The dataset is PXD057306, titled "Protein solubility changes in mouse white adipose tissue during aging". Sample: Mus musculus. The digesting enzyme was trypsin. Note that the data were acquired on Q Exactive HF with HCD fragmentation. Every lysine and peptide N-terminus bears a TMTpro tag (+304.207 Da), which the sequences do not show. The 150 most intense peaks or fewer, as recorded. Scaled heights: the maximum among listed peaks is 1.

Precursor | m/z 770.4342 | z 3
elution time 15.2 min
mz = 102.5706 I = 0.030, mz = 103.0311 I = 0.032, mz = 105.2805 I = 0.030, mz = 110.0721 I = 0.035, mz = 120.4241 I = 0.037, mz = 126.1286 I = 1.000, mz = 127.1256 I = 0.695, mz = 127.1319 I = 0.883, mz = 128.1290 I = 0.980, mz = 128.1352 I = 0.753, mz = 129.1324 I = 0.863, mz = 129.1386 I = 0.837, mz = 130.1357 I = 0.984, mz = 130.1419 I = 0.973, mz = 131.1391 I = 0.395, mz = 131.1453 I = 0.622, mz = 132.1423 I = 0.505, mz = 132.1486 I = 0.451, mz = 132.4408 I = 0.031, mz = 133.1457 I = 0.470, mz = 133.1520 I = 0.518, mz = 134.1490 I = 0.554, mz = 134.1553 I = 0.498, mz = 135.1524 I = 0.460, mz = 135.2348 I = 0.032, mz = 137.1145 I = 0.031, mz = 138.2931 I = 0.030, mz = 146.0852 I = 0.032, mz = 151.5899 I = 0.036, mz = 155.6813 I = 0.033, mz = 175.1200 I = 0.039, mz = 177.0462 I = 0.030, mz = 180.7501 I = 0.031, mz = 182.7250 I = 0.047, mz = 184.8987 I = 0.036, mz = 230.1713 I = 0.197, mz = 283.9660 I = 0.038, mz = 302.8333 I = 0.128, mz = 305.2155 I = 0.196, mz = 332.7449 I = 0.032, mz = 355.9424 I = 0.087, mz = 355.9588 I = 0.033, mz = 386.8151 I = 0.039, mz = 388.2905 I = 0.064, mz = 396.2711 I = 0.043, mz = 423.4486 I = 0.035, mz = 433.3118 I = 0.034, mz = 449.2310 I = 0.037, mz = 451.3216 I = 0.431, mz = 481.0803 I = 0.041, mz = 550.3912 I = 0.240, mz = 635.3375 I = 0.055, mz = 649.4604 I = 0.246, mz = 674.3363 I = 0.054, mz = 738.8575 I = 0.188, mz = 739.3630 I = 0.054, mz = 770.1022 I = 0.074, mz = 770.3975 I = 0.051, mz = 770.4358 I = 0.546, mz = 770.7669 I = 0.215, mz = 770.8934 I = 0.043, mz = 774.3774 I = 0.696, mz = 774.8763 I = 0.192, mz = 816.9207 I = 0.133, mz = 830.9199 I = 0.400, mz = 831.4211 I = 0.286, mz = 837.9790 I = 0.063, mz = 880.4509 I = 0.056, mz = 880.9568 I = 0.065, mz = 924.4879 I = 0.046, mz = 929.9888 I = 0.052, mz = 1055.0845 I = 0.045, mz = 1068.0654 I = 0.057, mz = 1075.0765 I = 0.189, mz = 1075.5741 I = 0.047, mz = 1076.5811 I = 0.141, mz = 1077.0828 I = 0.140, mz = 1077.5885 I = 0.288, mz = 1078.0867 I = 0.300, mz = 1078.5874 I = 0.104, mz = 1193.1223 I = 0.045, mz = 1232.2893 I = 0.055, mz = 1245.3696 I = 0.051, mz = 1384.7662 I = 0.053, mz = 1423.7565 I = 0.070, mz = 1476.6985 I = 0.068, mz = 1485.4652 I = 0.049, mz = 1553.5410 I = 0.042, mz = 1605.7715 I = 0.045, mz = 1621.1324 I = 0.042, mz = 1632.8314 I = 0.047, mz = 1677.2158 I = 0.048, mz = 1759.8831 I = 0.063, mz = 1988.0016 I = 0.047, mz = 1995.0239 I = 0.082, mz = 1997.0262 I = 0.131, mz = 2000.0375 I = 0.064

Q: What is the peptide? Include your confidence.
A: SNENRQEGQEAIVVK (99%)

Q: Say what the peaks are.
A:
  126.1286 reporter ion
  130.1357 reporter ion
  128.1290 reporter ion
  130.1419 reporter ion
  127.1319 reporter ion
  129.1324 reporter ion
  129.1386 reporter ion
  128.1352 reporter ion
  774.3774 b11++
  127.1256 reporter ion
  131.1453 reporter ion
  134.1490 reporter ion
  770.4358 prec+++
  133.1520 reporter ion
  132.1423 reporter ion
  134.1553 reporter ion
  133.1457 reporter ion
  135.1524 reporter ion
  132.1486 reporter ion
  451.3216 y1
  830.9199 b12++
  131.1391 reporter ion
  831.4211 b12++ iso1
  649.4604 y3
  550.3912 y2
  770.7669 prec+++ iso1
  305.2155 whole tag
  774.8763 b11++ iso1
  738.8575 b10++
  1476.6985 b10
  880.9568 b13++ iso1
  1759.8831 b13
  837.9790 y12++
  880.4509 b13++
  635.3375 b3
  739.3630 b10++ iso1
  674.3363 b9++
  929.9888 b14++
  433.3118 y1-H2O

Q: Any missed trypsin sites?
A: 1 in total, after R5.